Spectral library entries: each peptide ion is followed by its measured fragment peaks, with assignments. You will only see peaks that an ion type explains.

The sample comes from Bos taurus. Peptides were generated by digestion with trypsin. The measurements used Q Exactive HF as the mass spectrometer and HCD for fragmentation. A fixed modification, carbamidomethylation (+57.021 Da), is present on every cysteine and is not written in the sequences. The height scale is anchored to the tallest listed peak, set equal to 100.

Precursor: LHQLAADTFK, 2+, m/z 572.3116
147.113		15.3 (y1)
217.081		2.3 (internal DT)
221.128		5.7 (internal TF-CO)
223.156		20.6 (a2)
233.141		2.4 (b2-H2O)
242.150		2.3 (internal QL)
249.124		2.3 (internal TF)
251.150		100.0 (b2)
258.109		2.8 (internal AAD)
266.125		10.6 (internal HQ)
288.117		1.9 (internal ADT)
294.182		11.3 (y2)
313.187		1.9 (internal QLA)
361.199		4.9 (b3-H2O)
362.184		3.0 (b3-NH3)
379.209		27.6 (b3)
395.229		19.2 (y3)
450.246		2.3 (internal HQLA)
492.294		2.7 (b4)
510.253		5.5 (y4)
515.770		13.8 (y9++)
563.329		2.9 (b5)
563.798		2.7 (precursor-NH3++)
581.294		8.9 (y5)
634.373		2.2 (b6)
652.330		15.3 (y6)
749.392		2.8 (b7)
765.415		23.1 (y7)
832.426		2.0 (b8-H2O)
850.441		3.1 (b8)
875.461		8.8 (y8-H2O)
876.448		24.2 (y8-NH3)
893.473		28.6 (y8)
Posterior probability: 99%

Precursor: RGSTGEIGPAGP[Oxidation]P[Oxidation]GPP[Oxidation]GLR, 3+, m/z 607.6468
141.102		17.4 (internal PA-CO)
143.082		21.4 (internal GP[Oxidation]-CO)
155.082		30.2 (internal GP)
169.097		10.0 (internal PA)
171.076		14.3 (internal GP[Oxidation])
171.113		9.3 (internal IG)
175.119		49.7 (y1)
226.119		36.3 (internal GPA)
345.228		6.8 (y3)
363.202		7.9 (y7++)
419.724		63.7 (y8++)
458.270		11.1 (y4)
555.327		16.5 (y5)
588.273		78.5 (b6)
612.342		23.3 (y6)
673.366		11.6 (a7)
683.342		16.8 (b7-H2O)
701.362		33.7 (b7)
725.392		64.2 (y7)
730.384		8.6 (a8)
740.364		26.1 (b8-H2O)
758.377		99.2 (b8)
838.443		100.0 (y8)
895.468		62.5 (y9)
926.466		29.6 (b10)
966.491		27.0 (y10)
983.493		56.0 (b11)
1063.547		11.1 (y11)
1120.565		10.4 (y12)
Posterior probability: 90%

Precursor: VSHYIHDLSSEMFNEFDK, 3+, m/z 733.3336
147.112		74.6 (y1)
159.113		33.2 (a2)
187.108		26.6 (b2)
262.141		31.9 (y2)
324.166		36.7 (b3)
409.206		49.1 (y3)
426.701		97.6 (b7++)
538.249		38.9 (y4)
600.317		35.4 (b5)
652.292		45.5 (y5)
799.360		100.0 (y6)
852.398		51.6 (b7)
930.391		64.4 (y7)
1059.446		45.8 (y8)
1146.469		56.0 (y9)
1215.495		30.0 (y10-H2O)
1233.502		91.2 (y10)
Posterior probability: 99%

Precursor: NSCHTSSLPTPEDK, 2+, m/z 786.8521
147.113		19.0 (y1)
174.088		5.3 (a2)
262.140		31.8 (y2)
298.099		7.1 (internal CH)
342.129		14.4 (internal PED)
344.106		4.8 (b3-H2O)
362.113		10.2 (b3)
373.176		5.5 (y3-H2O)
470.222		10.2 (y4-H2O)
488.235		100.0 (y4)
499.175		13.1 (b4)
600.223		16.8 (b5)
668.322		11.5 (y6-H2O)
686.335		54.0 (y6)
756.268		10.4 (b7-H2O)
774.283		5.9 (b7)
777.844		5.6 (precursor-H2O++)
778.339		23.6 (precursor-NH3++)
799.416		7.2 (y7)
869.356		25.9 (b8-H2O)
886.448		7.4 (y8)
887.377		23.6 (b8)
973.481		18.9 (y9)
1067.443		7.5 (b10-H2O)
1074.536		23.5 (y10)
1085.460		14.7 (b10)
1211.590		12.6 (y11)
1426.609		6.3 (b13)
Posterior probability: 99%